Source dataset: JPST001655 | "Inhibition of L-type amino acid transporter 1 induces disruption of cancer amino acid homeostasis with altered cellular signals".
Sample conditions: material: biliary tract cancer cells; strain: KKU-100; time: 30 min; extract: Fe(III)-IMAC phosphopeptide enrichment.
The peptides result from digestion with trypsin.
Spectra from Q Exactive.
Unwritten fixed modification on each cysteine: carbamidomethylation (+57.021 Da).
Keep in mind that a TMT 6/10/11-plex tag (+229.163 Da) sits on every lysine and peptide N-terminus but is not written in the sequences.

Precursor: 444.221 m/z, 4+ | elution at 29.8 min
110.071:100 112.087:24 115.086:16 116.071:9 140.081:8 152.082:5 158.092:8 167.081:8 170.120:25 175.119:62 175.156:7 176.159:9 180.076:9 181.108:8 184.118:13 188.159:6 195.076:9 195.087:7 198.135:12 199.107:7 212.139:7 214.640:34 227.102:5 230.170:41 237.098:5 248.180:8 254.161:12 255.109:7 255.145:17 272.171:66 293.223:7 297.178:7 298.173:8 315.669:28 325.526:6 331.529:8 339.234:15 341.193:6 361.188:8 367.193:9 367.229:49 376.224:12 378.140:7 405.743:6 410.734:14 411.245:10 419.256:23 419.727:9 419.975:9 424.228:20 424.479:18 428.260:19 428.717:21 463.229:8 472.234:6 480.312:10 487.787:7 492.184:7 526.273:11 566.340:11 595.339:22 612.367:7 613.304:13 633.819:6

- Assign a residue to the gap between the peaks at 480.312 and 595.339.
  gap=115.027; residue=aspartate (D); residue mass=115.027

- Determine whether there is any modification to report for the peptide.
  Yes, this peptide has phosphorylation on S5.

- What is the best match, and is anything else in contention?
  HLDRS(ph)PESDRPR
Probability: 99%

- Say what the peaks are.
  {"H immonium": 110.07, "R-NH3 immonium": 112.09, "y1-NH3+": 158.09, "y1+": 175.12, "b1++": 184.12, "internal PE-CO": 199.11, "y3++": 214.64, "internal PE": 227.10, "cleaved tag": 230.17, "y2-H2O+": 254.16, "y2-NH3+": 255.15, "y2+": 272.17, "b3++": 298.17, "y5++": 315.67, "a1+": 339.23, "b1+": 367.23, "b4++": 376.22, "b5-H3PO4++": 410.73, "y3-NH3+": 411.25, "precursor-H3PO4++++": 419.73, "precursor-H3PO4++++ iso1": 419.98, "y7++": 428.72, "y8-H3PO4++": 463.23, "b2+": 480.31, "y4-NH3+": 526.27, "b3+": 595.34, "y5-NH3+": 613.30}

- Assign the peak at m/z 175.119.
  For m/z 175.119, the assignment is y1+: the last residue (R), charge 1+.